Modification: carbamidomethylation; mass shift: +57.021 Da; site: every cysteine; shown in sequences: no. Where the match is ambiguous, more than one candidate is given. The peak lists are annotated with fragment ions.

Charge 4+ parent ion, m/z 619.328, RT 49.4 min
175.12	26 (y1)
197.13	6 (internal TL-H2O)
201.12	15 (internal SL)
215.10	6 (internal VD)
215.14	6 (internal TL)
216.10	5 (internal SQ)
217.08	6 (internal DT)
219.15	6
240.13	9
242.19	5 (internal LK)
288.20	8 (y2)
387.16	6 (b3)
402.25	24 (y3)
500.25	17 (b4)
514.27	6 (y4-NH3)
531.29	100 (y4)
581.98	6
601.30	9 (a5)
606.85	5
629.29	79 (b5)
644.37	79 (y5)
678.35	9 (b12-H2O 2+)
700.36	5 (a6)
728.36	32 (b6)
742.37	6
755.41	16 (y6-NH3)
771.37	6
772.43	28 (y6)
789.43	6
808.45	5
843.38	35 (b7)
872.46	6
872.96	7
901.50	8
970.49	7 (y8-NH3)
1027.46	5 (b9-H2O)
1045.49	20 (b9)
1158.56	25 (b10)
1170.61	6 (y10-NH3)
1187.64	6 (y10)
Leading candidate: DRDLEVDTTLKSLSQQIENIR via the M+1 peak 0.90
Calculated monoisotopic mass: 2472.2820 Da
Matched intensity: 90%
Backbone bonds with an ion: 14 of 20
Source protein: Collagen alpha-1(I) chain (COL1A1, P02452)
Position in protein: 1226-1246

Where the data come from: Sample source (organism): Homo sapiens. Conditions of this sample: strain: primary adipose-derived stem cells; medium: StemPro E8 serum- and albumin-free medium; time: 24 h preconditioning; method: nanoUPLC C18 reversed phase, Q Exactive Plus, positive mode, label-free. Enzyme: trypsin. Fragmentation: HCD.